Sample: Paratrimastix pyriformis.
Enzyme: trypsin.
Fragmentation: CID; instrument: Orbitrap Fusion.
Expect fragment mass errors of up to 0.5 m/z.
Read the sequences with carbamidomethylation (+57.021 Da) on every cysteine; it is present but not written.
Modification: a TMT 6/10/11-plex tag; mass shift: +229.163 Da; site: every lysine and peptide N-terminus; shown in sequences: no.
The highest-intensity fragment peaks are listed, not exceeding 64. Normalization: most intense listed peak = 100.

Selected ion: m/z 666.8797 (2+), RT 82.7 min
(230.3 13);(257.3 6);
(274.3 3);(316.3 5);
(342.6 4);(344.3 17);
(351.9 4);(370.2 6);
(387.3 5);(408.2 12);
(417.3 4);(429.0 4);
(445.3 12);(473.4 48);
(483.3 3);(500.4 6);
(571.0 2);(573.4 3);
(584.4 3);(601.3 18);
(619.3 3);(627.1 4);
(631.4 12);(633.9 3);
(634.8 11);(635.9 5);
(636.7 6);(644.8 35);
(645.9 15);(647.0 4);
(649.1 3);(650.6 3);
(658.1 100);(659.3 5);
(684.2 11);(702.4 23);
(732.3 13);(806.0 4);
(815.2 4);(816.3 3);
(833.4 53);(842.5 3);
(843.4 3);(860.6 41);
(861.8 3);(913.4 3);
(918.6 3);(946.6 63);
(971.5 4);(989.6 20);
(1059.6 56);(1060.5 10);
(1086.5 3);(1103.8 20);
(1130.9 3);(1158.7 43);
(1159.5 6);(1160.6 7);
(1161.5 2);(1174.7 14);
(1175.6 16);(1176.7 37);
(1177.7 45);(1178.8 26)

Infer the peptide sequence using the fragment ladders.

The precursor sits at m/z 666.8797 with charge 2+, so the neutral mass is 1331.745 Da.

The y series goes from the C-terminus, and its starting value is water plus a proton (19.018):
y2 274.3: +255.3 = possibly R + V
y3 387.3: +113.0 = L/I
y4 500.4: +113.1 = L/I
y5 631.4: +131.0 = M
y6 732.3: +100.9 = T
y7 860.6: +128.3 = Q
y8 989.6: +129.0 = E
From the last y ion to the whole peptide (MH+): 343.2 = N with the terminal +229.16

b ions read from the N-terminal end; the starting point is a proton (1.007):
b1 344.3: +343.3 = N with the terminal +229.16
b2 473.4: +129.1 = E
b3 601.3: +127.9 = Q
b4 702.4: +101.1 = T
b5 833.4: +131.0 = M
b6 946.6: +113.2 = L/I
b7 1059.6: +113.0 = L/I
b8 1158.7: +99.1 = V
Delta mass, final b ion to full peptide (MH+ minus water): 156.0 = R

Matched to NEQTMLLVR, 1331.743 Da calc. The masses do not tell L from I, so that choice is not read from the ladders.

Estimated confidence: 99%
Peak labels: 257.3 (y2-17), 274.3 (y2), 344.3 (b1), 387.3 (y3), 445.3 (a2), 473.4 (b2), 500.4 (y4), 573.4 (a3), 584.4 (b3-17), 601.3 (b3), 631.4 (y5), 658.1 (parent-18^2), 702.4 (b4), 732.3 (y6), 833.4 (b5), 842.5 (y7-18), 843.4 (y7-17), 860.6 (y7), 861.8 (y7+i), 918.6 (a6), 946.6 (b6), 971.5 (y8-18), 989.6 (y8), 1059.6 (b7), 1060.5 (b7+i), 1158.7 (b8), 1159.5 (b8+i)